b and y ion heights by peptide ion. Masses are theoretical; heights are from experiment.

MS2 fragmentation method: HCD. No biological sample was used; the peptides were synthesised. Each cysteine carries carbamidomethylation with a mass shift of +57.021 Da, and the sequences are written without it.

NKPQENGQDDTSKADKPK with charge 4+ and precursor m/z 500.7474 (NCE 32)
{243.145, 10%} (b2)
{244.166, 31%} (y2)
{343.713, 6%} (y6++)
{372.261, 21%} (y3)
{384.685, 6%} (b7++)
{387.229, 10%} (y7++)
{437.753, 37%} (y8++)
{468.257, 13%} (b4)
{487.287, 6%} (y4)
{495.267, 39%} (y9++)
{552.780, 100%} (y10++)
{558.325, 20%} (y5)
{586.615, 32%} (y16+++)
{597.299, 15%} (b5)
{616.810, 22%} (y11++)
{629.313, 12%} (y17+++)
{645.320, 66%} (y12++)
{686.420, 7%} (y6)
{702.342, 27%} (y13++)
{766.863, 10%} (y14++)
{768.363, 5%} (b7)
{773.452, 12%} (y7)
{830.892, 6%} (y15++)
{874.499, 9%} (y8)
{1104.553, 7%} (y10)

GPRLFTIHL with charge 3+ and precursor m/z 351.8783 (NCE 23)
{132.102, 7%} (y1)
{155.081, 3%} (b2)
{156.095, 7%} (b3++)
{212.637, 2%} (b4++)
{242.150, 8%} (y4++)
{269.161, 100%} (y2)
{286.171, 10%} (b5++)
{311.183, 30%} (b3)
{315.684, 4%} (y5++)
{336.695, 2%} (b6++)
{382.245, 33%} (y3)
{424.267, 37%} (b4)
{450.277, 30%} (y7++)
{461.767, 3%} (b8++)
{483.293, 98%} (y4)
{498.803, 20%} (y8++)
{571.335, 18%} (b5)
{630.361, 16%} (y5)
{672.383, 4%} (b6)
{785.467, 8%} (b7)

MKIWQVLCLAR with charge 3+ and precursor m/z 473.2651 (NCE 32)
{175.119, 14%} (y1)
{246.156, 11%} (y2)
{260.139, 8%} (y4++)
{260.143, 8%} (b2)
{280.157, 1%} (b4++)
{316.681, 3%} (y5++)
{344.186, 4%} (b5++)
{359.240, 23%} (y3)
{373.227, 4%} (b3)
{393.720, 2%} (b6++)
{519.271, 100%} (y4)
{559.306, 3%} (b4)
{632.355, 58%} (y5)
{643.874, 2%} (y10++)
{687.365, 11%} (b5)
{731.423, 18%} (y6)
{786.433, 16%} (b6)
{859.482, 4%} (y7)
{899.517, 1%} (b7)
{1045.561, 2%} (y8)

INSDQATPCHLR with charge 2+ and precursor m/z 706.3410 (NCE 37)
{175.119, 42%} (y1)
{228.134, 14%} (b2)
{288.203, 11%} (y2)
{682.345, 100%} (y5)
{783.393, 38%} (y6)
{854.430, 32%} (y7)
{982.489, 24%} (y8)
{1097.516, 13%} (y9)
{1184.548, 35%} (y10)

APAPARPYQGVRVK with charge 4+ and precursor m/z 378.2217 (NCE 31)
{147.113, 7%} (y1)
{169.097, 27%} (b2)
{240.134, 3%} (b3)
{246.181, 1%} (y2)
{337.187, 1%} (b4)
{402.282, 2%} (y3)
{424.251, 100%} (y11+++)
{425.251, 5%} (y7++)
{447.930, 7%} (y12+++)
{473.777, 3%} (y8++)
{480.281, 3%} (y13+++)
{501.351, 1%} (y4)
{551.828, 6%} (y9++)
{558.372, 15%} (y5)
{587.346, 35%} (y10++)
{635.873, 82%} (y11++)
{671.391, 15%} (y12++)
{686.431, 2%} (y6)
{946.547, 3%} (y8)

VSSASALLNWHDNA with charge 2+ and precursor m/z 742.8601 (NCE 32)
{187.108, 64%} (b2)
{274.140, 13%} (b3)
{456.184, 100%} (y4)
{503.246, 15%} (b6)
{642.263, 47%} (y5)
{756.306, 67%} (y6)
{869.390, 68%} (y7)
{982.474, 61%} (y8)
{1053.511, 28%} (y9)
{1140.543, 42%} (y10)
{1211.580, 23%} (y11)
{1281.622, 20%} (b12)
{1298.612, 19%} (y12)